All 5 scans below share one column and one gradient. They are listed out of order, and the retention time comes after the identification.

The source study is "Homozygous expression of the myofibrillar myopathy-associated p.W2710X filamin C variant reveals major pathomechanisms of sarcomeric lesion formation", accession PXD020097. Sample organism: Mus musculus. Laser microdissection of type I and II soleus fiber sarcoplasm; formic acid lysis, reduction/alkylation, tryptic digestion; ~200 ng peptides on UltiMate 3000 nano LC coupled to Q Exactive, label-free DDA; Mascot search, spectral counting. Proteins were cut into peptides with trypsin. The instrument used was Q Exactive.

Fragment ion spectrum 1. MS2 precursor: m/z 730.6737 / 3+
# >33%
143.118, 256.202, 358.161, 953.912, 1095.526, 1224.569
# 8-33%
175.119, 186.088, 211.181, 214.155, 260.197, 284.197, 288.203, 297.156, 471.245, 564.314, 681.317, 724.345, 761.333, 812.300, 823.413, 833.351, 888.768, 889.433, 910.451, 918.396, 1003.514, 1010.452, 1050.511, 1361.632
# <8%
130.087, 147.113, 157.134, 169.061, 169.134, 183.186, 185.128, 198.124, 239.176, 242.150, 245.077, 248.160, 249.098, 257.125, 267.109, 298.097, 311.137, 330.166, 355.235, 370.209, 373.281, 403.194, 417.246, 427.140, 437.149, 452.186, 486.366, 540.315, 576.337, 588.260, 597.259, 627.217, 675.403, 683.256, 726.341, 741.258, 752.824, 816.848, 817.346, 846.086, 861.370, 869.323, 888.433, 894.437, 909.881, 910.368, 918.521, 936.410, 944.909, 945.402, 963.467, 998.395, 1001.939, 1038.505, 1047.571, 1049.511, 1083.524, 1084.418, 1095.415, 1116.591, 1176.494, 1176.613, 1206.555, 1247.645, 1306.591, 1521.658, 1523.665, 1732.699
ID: (cam)-LLANAEC(cam)HEGQSVC(cam)FEIR 85%
Peak identities: a1 = 143.118 | internal LA-CO = 157.134 | y1 = 175.119 | internal LA = 185.128 | internal AN = 186.088 | internal HE-H2O = 249.098 | a2 = 256.202 | internal ANA = 257.125 | internal HE = 267.109 | b2 = 284.197 | y2 = 288.203 | internal C(cam)H = 298.097 | b3 = 355.235 | internal LANA = 370.209 | y3 = 417.246 | internal EC(cam)H = 427.140 | internal C(cam)FE = 437.149 | internal HEGQ = 452.186 | b5 = 540.315 | y4 = 564.314 | y11++ = 681.317 | y5 = 724.345 | y12-NH3++ = 752.824 | y12++ = 761.333 | y13-H2O++ = 816.848 | y13-NH3++ = 817.346 | y6 = 823.413 | y14++ = 861.370 | y15-NH3++ = 909.881 | y7 = 910.451 | y15++ = 918.396 | y16-H2O++ = 944.909 | y16-NH3++ = 945.402 | y16++ = 953.912 | y17-NH3++ = 1001.939 | y17++ = 1010.452 | y8 = 1038.505 | y9 = 1095.526 | y10-H2O = 1206.555 | y10 = 1224.569 | y11 = 1361.632 | y12 = 1521.658
Eluted at 60.0 min

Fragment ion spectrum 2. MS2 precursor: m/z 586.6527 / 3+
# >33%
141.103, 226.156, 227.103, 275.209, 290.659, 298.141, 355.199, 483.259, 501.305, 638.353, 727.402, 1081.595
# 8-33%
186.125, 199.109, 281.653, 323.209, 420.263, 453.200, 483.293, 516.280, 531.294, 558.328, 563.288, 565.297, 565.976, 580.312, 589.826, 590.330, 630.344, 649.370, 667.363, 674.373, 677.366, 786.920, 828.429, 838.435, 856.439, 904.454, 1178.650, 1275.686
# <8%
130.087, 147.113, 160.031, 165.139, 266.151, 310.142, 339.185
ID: (cam)-KPEAPPPKEPEPEKK 85%
Peak identities: y1-NH3 = 130.087 | y1 = 147.113 | b1 = 186.125 | internal PE-CO = 199.109 | internal PK = 226.156 | internal PE = 227.103 | b2-NH3 = 266.151 | y2 = 275.209 | b5-H2O++ = 281.653 | b5++ = 290.659 | internal PEA = 298.141 | internal PPK = 323.209 | b6++ = 339.185 | y6-H2O++ = 355.199 | internal PPPK = 420.263 | internal EPEP = 453.200 | b4 = 483.259 | y4-H2O = 483.293 | y4 = 501.305 | b9++ = 516.280 | b5-NH3 = 563.288 | b5 = 580.312 | y10++ = 589.826 | y10++ 13C = 590.330 | y5 = 630.344 | y11++ = 638.353 | a6 = 649.370 | b6 = 677.366 | y6 = 727.402 | y14++ = 786.920 | y7-H2O = 838.435 | y7 = 856.439 | y9 = 1081.595 | y10 = 1178.650
Eluted at 17.4 min

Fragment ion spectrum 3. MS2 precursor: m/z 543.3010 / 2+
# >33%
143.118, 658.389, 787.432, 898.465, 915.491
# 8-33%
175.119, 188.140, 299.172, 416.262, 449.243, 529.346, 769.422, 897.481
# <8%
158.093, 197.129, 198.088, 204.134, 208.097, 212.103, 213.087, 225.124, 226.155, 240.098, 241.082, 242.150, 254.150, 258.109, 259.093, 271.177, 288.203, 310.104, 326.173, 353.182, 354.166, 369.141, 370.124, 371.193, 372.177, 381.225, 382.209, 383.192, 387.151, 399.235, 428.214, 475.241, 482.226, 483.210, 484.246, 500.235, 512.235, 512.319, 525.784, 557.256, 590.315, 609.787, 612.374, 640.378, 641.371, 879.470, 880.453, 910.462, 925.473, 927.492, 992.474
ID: (cam)-LQEEIQLR 90%
Peak identities: a1 = 143.118 | y1-NH3 = 158.093 | y1 = 175.119 | internal QE-H2O = 240.098 | internal EE-H2O = 241.082 | internal IQ = 242.150 | internal QE = 258.109 | internal EE = 259.093 | a2 = 271.177 | y2 = 288.203 | b2 = 299.172 | internal EIQ-H2O = 353.182 | internal EEI-H2O = 354.166 | internal QEE-H2O = 369.141 | internal EIQ = 371.193 | internal EEI = 372.177 | internal QEE = 387.151 | y3-NH3 = 399.235 | y3 = 416.262 | b3 = 428.214 | y7-H2O++ = 449.243 | internal QEEI = 500.235 | y4-NH3 = 512.319 | y4 = 529.346 | b4 = 557.256 | y5-H2O = 640.378 | y5 = 658.389 | y6-H2O = 769.422 | y6 = 787.432 | y7-H2O = 897.481 | y7-NH3 = 898.465 | y7 = 915.491
Eluted at 46.3 min

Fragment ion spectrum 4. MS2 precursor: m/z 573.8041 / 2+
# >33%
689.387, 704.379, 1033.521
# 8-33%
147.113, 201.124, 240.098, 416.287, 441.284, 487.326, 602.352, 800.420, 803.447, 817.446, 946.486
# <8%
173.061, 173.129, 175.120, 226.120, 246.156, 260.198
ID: ISEQSDAK(fo)LK 90%
Peak identities: y1 = 147.113 | a2 = 173.129 | b2 = 201.124 | y2 = 260.198 | y3 = 416.287 | y4 = 487.326 | y5 = 602.352 | y6 = 689.387 | y7-NH3 = 800.420 | y7 = 817.446 | y8 = 946.486 | y9 = 1033.521
Eluted at 27.9 min

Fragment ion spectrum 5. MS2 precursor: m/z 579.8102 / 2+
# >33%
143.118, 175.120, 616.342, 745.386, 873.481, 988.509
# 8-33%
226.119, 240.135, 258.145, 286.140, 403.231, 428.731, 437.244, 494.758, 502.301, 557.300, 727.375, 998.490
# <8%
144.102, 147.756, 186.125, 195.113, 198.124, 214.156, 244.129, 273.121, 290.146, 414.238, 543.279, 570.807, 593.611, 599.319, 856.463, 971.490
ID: (cam)-LDKENVLDR 85%
Peak identities: a1 = 143.118 | y1 = 175.120 | internal DK = 244.129 | a2 = 258.145 | y2-NH3 = 273.121 | b2 = 286.140 | y2 = 290.146 | y3 = 403.231 | b3 = 414.238 | y7-NH3++ = 428.731 | y7++ = 437.244 | y8++ = 494.758 | y4 = 502.301 | b4 = 543.279 | precursor-H2O++ = 570.807 | y5-NH3 = 599.319 | y5 = 616.342 | y6-H2O = 727.375 | y6 = 745.386 | y7 = 873.481 | y8-NH3 = 971.490 | y8 = 988.509
Eluted at 30.2 min